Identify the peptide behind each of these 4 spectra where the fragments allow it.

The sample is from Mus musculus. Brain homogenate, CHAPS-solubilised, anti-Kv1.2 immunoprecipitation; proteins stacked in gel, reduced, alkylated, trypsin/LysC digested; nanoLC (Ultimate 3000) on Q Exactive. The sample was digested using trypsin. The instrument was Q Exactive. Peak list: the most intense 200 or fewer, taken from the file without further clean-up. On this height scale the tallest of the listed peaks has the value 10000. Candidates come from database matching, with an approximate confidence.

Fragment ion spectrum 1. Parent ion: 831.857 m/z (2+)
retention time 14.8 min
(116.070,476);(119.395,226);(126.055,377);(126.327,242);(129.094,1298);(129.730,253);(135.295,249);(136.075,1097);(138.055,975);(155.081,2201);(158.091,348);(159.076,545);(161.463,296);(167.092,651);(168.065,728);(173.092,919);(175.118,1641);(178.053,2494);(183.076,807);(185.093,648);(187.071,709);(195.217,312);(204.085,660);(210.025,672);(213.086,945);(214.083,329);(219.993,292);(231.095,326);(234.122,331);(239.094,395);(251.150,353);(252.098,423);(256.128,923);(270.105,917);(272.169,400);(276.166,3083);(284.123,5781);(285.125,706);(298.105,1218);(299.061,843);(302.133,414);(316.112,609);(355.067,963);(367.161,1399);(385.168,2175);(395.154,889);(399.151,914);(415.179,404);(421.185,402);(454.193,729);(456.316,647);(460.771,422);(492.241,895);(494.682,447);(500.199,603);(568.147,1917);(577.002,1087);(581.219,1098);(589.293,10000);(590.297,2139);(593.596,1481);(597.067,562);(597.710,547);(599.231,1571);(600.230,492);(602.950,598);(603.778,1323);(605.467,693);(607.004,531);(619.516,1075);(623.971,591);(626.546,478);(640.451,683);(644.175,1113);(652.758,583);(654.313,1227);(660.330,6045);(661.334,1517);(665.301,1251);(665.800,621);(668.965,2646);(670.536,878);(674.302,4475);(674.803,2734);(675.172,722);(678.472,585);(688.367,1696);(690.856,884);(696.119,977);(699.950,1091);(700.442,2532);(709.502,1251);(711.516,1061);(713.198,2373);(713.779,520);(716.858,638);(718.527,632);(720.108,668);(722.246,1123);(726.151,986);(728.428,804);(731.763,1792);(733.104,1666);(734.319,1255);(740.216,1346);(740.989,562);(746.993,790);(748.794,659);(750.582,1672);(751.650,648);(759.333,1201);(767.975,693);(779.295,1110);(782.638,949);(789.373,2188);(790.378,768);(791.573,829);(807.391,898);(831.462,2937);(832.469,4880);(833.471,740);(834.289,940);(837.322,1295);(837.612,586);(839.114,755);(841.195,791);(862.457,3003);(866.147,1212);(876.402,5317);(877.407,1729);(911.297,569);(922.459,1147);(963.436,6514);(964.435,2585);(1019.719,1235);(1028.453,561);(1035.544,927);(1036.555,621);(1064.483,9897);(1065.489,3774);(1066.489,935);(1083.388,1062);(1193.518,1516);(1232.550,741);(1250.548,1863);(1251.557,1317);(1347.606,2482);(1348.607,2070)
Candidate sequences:
1. EADPGETSSEAPSETR [near certain]
Modified residues: none
Intensity explained: 51%
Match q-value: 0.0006
Residues the ladder does not order: E1-D3, S13-E14
Annotated peaks:
175.118	y1+
276.166	y2+
492.241	y4+
589.293	y5+
660.330	y6+
789.373	y7+
876.402	y8+
963.436	y9+
1064.483	y10+
1193.518	y11+
1250.548	y12+
1347.606	y13+
674.302	y13++
316.112	b3+
599.231	b6+
158.091	y1-NH3+
665.301	y13-H2O++
183.076	b2-H2O+
298.105	b3-H2O+
395.154	b4-H2O+
581.219	b6-H2O+
173.092	a2+
155.081	int. PG
159.076	int. AD-CO
185.093	int. PS
187.071	int. AD
213.086	int. DP
256.128	int. APS
284.123	int. ADP
385.168	int. PGET
399.151	int. DPGE
415.179	int. PSET
285.125	int. ADP 13C
590.297	y5+ 13C
600.230	b6+ 13C
661.334	y6+ 13C
665.800	y13-H2O++ 13C
674.803	y13++ 13C
790.378	y7+ 13C
877.407	y8+ 13C
964.435	y9+ 13C
1065.489	y10+ 13C
1066.489	y10+ 13C2
1251.557	y12+ 13C
1348.607	y13+ 13C

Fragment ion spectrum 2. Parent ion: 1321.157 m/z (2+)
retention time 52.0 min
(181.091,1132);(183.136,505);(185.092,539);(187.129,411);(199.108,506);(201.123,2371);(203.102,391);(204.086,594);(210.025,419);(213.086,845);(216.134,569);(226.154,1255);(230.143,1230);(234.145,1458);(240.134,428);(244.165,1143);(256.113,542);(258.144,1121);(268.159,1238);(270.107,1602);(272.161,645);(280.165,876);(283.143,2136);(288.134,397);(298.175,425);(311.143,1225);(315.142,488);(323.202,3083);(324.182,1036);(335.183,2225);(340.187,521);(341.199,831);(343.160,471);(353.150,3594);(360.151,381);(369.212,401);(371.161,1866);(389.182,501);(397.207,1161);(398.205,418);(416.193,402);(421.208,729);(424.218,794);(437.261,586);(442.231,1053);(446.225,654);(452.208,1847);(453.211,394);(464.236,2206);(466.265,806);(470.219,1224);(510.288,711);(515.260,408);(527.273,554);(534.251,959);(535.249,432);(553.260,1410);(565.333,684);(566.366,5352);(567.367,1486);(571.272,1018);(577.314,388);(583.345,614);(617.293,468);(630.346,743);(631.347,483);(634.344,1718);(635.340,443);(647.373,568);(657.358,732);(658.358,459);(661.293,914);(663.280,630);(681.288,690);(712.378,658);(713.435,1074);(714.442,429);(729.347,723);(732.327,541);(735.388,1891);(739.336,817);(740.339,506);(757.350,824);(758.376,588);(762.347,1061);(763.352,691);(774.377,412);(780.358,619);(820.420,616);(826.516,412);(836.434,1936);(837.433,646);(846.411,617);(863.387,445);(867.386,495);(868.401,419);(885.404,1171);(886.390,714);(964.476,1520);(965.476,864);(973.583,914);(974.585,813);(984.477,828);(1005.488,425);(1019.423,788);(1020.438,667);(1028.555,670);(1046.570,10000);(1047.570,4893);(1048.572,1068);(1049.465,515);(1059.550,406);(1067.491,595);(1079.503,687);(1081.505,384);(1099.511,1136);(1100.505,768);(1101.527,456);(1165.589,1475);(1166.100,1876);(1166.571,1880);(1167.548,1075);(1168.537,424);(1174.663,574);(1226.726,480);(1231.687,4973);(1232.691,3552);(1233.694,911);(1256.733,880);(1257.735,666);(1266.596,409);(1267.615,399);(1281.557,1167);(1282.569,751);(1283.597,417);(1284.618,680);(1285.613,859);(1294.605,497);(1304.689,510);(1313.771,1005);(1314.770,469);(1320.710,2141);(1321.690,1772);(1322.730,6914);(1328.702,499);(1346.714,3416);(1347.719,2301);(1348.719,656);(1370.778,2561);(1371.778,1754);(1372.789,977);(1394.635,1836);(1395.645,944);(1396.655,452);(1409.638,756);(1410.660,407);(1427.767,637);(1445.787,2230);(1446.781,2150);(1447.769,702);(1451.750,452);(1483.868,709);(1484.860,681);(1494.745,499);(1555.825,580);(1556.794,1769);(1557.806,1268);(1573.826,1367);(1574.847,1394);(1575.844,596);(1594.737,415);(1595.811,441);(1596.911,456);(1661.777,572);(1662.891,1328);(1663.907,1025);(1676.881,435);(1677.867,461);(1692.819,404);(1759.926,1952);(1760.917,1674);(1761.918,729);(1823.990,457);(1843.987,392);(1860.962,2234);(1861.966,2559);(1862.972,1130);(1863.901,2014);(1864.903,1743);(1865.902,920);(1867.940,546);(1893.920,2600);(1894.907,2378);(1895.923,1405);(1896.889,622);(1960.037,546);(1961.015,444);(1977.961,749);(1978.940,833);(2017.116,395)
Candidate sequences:
1. YFPDGTVTWQVDGKPLTTGIETSK isolated at M+1 [very likely]
Modified residues: none
Intensity explained: 40%
Residues the ladder does not order: Y1-F2, P3-D4, G5-T6, E21-T22, S23-K24
Annotated peaks:
234.145	y2+
464.236	y4+
577.314	y5+
634.344	y6+
735.388	y7+
836.434	y8+
1046.570	y10+
1174.663	y11+
1231.687	y12+
1346.714	y13+
1445.787	y14+
1573.826	y15+
1759.926	y16+
1860.962	y17+
1960.037	y18+
1059.550	y20++
1165.589	y22++
311.143	b2+
681.288	b6+
780.358	b7+
1067.491	b9+
1294.605	b11+
1409.638	b12+
1594.737	b14+
846.411	b15++
216.134	y2-H2O+
446.225	y4-H2O+
1028.555	y10-H2O+
1328.702	y13-H2O+
1427.767	y14-H2O+
1555.825	y15-H2O+
1556.794	y15-NH3+
663.280	b6-H2O+
762.347	b7-H2O+
863.387	b8-H2O+
1049.465	b9-H2O+
283.143	a2+
240.134	int. GTV-H2O
258.144	int. GTV
270.107	int. PDG
272.161	int. TGI
343.160	int. QVD
398.205	int. DGKP
416.193	int. TWQ
515.260	int. VTWQ
571.272	int. PDGTVT
583.345	int. PLTTGI
763.352	b7-H2O+ 13C
837.433	y8+ 13C
1047.570	y10+ 13C
1048.572	y10+ 13C2
1166.100	y22++ 13C
1232.691	y12+ 13C
1233.694	y12+ 13C2
1347.719	y13+ 13C
1348.719	y13+ 13C2
1446.781	y14+ 13C
1557.806	y15-NH3+ 13C
1760.917	y16+ 13C
1761.918	y16+ 13C2
1861.966	y17+ 13C
1862.972	y17+ 13C2

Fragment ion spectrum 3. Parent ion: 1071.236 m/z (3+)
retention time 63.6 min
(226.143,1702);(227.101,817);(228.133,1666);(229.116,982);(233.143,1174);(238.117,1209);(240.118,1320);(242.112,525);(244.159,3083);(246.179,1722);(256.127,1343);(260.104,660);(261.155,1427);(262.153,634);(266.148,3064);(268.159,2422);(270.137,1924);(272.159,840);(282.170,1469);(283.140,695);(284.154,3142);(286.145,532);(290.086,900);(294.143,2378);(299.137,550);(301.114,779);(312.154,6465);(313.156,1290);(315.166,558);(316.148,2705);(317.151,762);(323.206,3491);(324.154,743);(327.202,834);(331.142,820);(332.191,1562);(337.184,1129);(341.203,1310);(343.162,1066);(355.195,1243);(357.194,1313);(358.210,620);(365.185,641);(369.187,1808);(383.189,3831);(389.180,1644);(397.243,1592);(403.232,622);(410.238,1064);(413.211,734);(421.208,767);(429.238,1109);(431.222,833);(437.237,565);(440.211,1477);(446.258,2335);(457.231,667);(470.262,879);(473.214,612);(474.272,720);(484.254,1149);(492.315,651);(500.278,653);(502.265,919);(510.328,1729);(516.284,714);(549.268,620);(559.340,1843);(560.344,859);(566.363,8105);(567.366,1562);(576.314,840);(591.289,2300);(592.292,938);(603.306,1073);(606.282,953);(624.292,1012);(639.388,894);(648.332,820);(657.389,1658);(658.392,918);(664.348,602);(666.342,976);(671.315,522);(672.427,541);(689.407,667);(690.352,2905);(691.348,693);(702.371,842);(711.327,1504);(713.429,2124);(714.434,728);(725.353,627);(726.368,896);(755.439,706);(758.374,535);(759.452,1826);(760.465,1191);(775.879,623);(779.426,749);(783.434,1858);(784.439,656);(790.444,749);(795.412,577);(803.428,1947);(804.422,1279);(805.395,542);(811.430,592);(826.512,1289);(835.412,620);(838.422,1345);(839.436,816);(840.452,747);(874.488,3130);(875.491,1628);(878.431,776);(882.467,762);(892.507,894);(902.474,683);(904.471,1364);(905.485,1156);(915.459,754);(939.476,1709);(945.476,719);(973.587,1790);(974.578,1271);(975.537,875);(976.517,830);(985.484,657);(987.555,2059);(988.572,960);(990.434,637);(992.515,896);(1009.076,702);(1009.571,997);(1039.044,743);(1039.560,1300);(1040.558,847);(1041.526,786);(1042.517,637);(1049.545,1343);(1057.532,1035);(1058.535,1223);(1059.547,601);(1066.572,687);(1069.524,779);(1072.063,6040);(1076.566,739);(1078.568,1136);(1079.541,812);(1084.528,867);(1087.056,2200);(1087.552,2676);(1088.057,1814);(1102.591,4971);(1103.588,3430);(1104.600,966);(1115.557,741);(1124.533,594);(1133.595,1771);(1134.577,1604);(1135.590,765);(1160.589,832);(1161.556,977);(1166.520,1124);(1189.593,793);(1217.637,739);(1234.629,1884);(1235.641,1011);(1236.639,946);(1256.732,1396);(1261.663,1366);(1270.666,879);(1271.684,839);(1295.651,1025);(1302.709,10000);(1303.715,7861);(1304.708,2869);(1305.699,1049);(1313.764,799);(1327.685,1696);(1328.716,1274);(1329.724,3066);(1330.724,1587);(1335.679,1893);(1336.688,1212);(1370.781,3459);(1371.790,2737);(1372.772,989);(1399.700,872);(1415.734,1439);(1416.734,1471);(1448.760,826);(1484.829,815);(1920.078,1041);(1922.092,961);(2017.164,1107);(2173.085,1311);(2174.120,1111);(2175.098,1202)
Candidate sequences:
1. GDPVAPSVLLFPPSKEELTTGTATIVC[+57.0215]VANK [very likely]
Modified residues: carbamidomethylation on C27
Intensity explained: 17%
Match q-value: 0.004
Residues the ladder does not order: G1-A5, P6-S7, V8-F11, P12-E17, C27-V28, N30-K31
Annotated peaks:
261.155	y2+
332.191	y3+
591.289	y5+
690.352	y6+
803.428	y7+
904.471	y8+
975.537	y9+
1076.566	y10+
1133.595	y11+
1234.629	y12+
1335.679	y13+
1448.760	y14+
1058.535	y20++
440.211	b5+
624.292	b7+
882.467	b17++
1261.663	b25++
315.166	y3-NH3+
1049.545	y20-H2O++
1329.724	y25-NH3++
606.282	b7-H2O+
1078.568	b11-H2O+
1302.709	b26-NH3++
242.112	a3+
592.292	y5+ 13C
1235.641	y12+ 13C
1236.639	y12+ 13C2
1336.688	y13+ 13C

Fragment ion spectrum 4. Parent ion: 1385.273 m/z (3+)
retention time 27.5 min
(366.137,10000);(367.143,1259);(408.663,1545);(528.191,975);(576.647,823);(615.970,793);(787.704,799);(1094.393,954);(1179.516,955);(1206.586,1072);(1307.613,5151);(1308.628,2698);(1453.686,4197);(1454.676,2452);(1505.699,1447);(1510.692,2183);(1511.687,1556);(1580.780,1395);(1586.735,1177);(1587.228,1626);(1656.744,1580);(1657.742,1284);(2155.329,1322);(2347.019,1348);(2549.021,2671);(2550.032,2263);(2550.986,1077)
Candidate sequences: no confident match